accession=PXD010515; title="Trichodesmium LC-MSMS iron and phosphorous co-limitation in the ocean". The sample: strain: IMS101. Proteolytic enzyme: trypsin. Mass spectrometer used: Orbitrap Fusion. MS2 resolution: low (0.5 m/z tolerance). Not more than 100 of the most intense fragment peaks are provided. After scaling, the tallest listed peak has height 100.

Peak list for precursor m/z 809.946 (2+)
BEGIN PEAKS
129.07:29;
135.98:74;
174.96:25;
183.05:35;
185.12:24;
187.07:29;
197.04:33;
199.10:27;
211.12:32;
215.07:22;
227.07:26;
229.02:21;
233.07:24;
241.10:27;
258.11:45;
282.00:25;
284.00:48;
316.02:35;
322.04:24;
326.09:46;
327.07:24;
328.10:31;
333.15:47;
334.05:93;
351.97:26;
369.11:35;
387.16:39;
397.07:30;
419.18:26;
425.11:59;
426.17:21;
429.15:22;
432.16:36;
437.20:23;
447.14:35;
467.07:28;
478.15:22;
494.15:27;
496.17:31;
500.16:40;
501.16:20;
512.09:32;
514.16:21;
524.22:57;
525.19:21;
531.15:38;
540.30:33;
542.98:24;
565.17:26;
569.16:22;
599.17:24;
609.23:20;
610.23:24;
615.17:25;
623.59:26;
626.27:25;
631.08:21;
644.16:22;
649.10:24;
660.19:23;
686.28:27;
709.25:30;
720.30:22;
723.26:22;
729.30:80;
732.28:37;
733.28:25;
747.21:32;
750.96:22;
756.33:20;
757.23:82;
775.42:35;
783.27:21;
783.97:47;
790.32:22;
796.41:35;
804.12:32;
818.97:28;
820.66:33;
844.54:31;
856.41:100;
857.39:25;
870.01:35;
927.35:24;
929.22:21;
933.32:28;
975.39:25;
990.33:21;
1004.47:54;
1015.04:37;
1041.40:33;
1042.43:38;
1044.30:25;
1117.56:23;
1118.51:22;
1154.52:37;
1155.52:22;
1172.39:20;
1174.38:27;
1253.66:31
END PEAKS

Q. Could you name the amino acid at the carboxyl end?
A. Residue: lysine (K).

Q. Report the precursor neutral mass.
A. Result 1617.877 Da; calc: (m/z − 1.00728) × 2.

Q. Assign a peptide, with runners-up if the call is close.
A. YSTLINAPVEVVWK
Match probability: 99%

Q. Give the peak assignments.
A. 333.15 [y2 +WK], 432.16 [y3 +V], 531.15 [y4 +V], 660.19 [y5 +E], 856.41 [y7 +PV], 927.35 [y8 +A], 1041.40 [y9 +N], 1154.52 [y10 +I], 351.97 [b3 +YST], 129.07 [y1-H2O], 233.07 [b2-H2O], 334.05 [b3-H2O], 447.14 [b4-H2O], 437.20 [a4], 857.39 [y7 M+1], 1155.52 [y10 M+1]

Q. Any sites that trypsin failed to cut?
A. Zero missed sites.

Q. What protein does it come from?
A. Coenzyme Q-binding protein COQ10 START domain-containing protein (Tery_3513, Q10YS1), residues 6 to 19.

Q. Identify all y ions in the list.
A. y2, y3, y4, y5, y7, y8, y9 and y10.